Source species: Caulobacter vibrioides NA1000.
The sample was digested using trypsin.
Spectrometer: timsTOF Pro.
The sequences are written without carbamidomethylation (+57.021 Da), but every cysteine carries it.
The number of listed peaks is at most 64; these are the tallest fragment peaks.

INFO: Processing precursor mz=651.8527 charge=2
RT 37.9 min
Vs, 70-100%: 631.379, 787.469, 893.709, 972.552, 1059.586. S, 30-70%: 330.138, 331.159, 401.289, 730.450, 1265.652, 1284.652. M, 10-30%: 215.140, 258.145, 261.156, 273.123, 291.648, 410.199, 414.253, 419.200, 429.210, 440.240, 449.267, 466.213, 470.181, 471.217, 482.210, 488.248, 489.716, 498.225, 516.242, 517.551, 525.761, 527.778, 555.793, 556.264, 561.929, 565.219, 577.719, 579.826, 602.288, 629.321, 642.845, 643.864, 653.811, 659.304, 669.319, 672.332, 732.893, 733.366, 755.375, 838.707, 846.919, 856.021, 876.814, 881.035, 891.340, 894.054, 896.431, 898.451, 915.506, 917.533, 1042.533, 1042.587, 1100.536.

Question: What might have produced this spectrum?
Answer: SGVSGQGVTELLR
Confidence: 99%
Other contenders: -

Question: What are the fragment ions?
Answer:
258.145 → GVT internal
331.159 → b4
401.289 → y3
449.267 → y8-H2O^2
488.248 → a6
498.225 → b6-H2O
516.242 → b6
579.826 → y11^2
631.379 → y5
642.845 → precursor-H2O^2
672.332 → b8
730.450 → y6
755.375 → b9-H2O
787.469 → y7
972.552 → y9
1059.586 → y10

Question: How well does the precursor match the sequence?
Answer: By calculation the m/z is 651.8542, which means an error of -2.4 ppm.

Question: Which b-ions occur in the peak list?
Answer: b4, b6 and b8.

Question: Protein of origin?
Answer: GTPase Obg/CgtA (cgtA, B8GYI7), residues 309 to 321.

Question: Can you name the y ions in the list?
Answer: y3, y5, y6, y7, y9, y10 and y11.